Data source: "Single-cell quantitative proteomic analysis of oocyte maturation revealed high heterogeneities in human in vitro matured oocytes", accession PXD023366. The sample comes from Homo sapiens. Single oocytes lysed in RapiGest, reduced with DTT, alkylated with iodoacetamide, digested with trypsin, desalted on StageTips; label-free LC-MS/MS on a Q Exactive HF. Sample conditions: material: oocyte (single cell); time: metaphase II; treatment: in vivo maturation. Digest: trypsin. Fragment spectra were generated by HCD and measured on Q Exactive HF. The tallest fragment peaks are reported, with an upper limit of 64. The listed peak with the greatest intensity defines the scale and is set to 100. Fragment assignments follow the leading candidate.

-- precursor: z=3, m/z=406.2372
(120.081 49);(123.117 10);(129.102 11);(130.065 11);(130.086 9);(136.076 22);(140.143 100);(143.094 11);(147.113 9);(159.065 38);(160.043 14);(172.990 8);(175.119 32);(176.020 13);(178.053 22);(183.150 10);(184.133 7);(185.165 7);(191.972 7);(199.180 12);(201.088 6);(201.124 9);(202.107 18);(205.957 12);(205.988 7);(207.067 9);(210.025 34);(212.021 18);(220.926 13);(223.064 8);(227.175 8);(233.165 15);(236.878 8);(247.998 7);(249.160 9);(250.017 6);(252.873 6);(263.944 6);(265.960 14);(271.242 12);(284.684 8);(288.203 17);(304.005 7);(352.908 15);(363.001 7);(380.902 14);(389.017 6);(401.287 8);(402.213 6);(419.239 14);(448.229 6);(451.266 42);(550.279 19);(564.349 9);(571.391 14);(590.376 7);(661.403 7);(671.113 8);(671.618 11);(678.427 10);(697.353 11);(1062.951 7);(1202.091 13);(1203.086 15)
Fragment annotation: 175.119 = y1, 288.203 = y2, 451.266 = y3, 564.349 = y4, 661.403 = y5, 227.175 = b2, 199.180 = a2, 136.076 = imm Y
Best hit: ILAEEPIYIR
Assignment confidence: 99%
Alternative assignments: -
Mods: none; Mass error: +2.8 ppm; Share of listed intensity explained: 16%; Bond coverage: 6 of 9; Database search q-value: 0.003; Organism: Homo sapiens; Precursor neutral mass: 1215.690 Da; Residues the ladder does not order: A3-E5